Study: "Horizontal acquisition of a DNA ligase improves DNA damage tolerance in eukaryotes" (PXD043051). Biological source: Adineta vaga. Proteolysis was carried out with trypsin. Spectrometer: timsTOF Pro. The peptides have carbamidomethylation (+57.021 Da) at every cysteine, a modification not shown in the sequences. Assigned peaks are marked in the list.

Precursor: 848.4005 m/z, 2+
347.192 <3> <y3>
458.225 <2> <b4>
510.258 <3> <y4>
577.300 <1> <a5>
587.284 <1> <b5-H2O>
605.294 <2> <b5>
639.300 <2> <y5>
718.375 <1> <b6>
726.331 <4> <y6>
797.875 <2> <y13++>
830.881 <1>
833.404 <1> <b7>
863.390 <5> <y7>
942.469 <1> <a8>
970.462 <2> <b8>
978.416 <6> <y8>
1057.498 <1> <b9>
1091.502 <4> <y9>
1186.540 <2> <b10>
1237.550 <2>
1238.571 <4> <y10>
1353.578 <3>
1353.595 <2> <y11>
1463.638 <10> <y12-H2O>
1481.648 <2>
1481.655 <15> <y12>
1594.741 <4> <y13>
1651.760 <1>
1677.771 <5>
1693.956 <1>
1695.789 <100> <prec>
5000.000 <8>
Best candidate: TLQDFLDHSEYAEK (99%)
Mods: none
Theoretical neutral mass: 1694.7788 Da
Share of listed intensity explained: 89%
Bonds covered: 11 of 13
Order not fixed by the main ion series: A12-K14